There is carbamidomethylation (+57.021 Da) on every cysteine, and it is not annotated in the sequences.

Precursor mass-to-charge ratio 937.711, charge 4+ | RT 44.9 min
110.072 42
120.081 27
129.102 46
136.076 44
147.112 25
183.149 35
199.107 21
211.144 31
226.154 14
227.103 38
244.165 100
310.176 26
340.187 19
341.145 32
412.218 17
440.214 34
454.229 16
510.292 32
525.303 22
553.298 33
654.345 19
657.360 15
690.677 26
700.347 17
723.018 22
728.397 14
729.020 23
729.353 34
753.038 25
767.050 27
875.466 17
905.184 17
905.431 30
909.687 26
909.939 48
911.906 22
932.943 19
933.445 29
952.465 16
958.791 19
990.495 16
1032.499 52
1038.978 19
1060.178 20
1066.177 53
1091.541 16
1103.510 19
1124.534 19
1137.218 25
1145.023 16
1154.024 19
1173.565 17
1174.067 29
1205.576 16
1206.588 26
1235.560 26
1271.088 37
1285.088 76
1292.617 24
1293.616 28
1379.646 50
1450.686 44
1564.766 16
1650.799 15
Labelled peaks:
- y12, 1379.646
- y1-H2O, 129.102
- y13, 1450.686
- immonium Y, 136.076
- immonium H, 110.072
- a2, 183.149
- b20+++ 13C, 729.353
- internal PENV, 440.214
- b5, 553.298
- internal PEN, 341.145
- y4, 510.292
- b2, 211.144
- prec-NH3++++, 933.445
- y22++ 13C, 1174.067
- y11 13C, 1293.616
- immonium F, 120.081
- y2, 310.176
- y1, 147.112
- y11, 1292.617
- b20+++, 729.020
- a5, 525.303
- b3, 340.187
- b6, 654.345
- internal NVTP, 412.218
- y7, 875.466
- y22++, 1173.565
- b17++, 952.465
- b4, 454.229
- y9, 1091.541
- y10, 1205.576
- y8, 990.495
- y5, 657.360
- y15, 1650.799
- y6, 728.397
Peptide: LPENVTPEEQHKVTSVDGHSLASSNTDFAFSLYK
Probability: 99%
Other contenders: none
Modifications: none; Chemical formula: C165H251N43O57; Bond coverage: 21 of 33; Precursor neutral mass: 3746.815 Da; Residues whose order the peaks leave open: L1-P2, P7-K12, V13-D17, G18-H19, S31-L32

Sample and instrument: The protein sample was treated with trypsin for digestion. Mass spectrometer used: Q Exactive HF-X.